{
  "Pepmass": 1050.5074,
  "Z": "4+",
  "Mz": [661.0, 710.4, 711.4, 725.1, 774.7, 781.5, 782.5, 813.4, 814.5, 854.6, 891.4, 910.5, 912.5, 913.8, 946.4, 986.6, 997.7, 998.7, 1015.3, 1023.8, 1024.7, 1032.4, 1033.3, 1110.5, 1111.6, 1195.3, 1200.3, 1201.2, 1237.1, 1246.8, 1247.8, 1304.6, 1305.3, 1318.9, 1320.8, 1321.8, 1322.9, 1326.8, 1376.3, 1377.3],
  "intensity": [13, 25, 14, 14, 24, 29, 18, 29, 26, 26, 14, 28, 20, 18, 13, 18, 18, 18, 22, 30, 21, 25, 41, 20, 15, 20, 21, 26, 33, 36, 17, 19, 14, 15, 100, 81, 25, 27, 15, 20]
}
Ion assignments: 710.4 [y5]; 781.5 [y6]; 910.5 [y7]; 1320.8 [y11]; 725.1 [y12^2+]; 774.7 [y13^2+]; 1246.8 [y22^2+]; 854.6 [b15^2+]; 1326.8 [b24^2+]; 1376.3 [b25^2+]; 661.0 [y11^2+ or b18^3+]; 1110.5 [y9 or y19^2+]; 711.4 [y5 isotope]; 782.5 [y6 isotope]; 1321.8 [y11 isotope]
Candidates, best first: {"NPFNKPNIETGENHN(deam)GQSISNENDVKPISIEAPQFYR": 0.30, "NPFNKPN(deam)IETGENHNGQSISNENDVKPISIEAPQFYR": 0.10, "NPFNKPNIETGENHNGQSISNEN(deam)DVKPISIEAPQFYR": 0.10, "NPFNKPNIETGENHNGQSISN(deam)ENDVKPISIEAPQFYR": 0.10, "other": 0.40}
Same sequence; the site is what is uncertain.
Precursor neutral mass: 4198.000 Da

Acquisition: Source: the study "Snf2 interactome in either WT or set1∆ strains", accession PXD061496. Species of origin: Saccharomyces cerevisiae. Sample details: material: Snf2-GFP affinity purification; extract: GFP nanobody pull-down, in-gel trypsin digest. Cleavage enzyme: trypsin. Instrument for these spectra: Orbitrap Fusion. Fragments were measured at unit resolution, so match them within 0.5 m/z.